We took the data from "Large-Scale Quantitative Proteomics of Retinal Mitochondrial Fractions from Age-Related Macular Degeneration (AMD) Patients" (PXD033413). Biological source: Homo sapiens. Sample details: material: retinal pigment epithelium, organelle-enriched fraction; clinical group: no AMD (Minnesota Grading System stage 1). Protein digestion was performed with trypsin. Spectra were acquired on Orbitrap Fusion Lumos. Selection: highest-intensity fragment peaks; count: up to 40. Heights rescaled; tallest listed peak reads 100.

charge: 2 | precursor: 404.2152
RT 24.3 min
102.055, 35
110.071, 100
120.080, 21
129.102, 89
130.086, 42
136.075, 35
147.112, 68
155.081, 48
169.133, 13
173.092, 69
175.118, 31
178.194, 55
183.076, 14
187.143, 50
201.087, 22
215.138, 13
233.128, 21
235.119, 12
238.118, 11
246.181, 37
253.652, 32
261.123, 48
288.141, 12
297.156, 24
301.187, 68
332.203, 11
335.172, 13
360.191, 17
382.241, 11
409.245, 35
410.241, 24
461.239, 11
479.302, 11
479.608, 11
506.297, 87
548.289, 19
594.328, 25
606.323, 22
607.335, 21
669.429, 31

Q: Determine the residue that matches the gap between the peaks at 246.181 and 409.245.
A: Difference 163.064, in line with tyrosine (Y) (residue mass 163.063).

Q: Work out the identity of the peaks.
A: y1 +K (147.11), y2 +V (246.18), y3 +Y (409.25), y4 +P (506.30), y4^2 (253.65), b2 +EA (201.09), y1-H2O (129.10), y1-NH3 (130.09), b2-H2O (183.08), a1 (102.06), a2 (173.09), int. PYV (360.19), int. TPYV (461.24), Imm-Y (136.08)

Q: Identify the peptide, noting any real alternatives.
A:
* EATPYVK (0.99)

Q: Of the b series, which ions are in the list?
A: b2.

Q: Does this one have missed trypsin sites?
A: Count: 0.

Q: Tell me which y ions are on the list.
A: y1, y2, y3 and y4.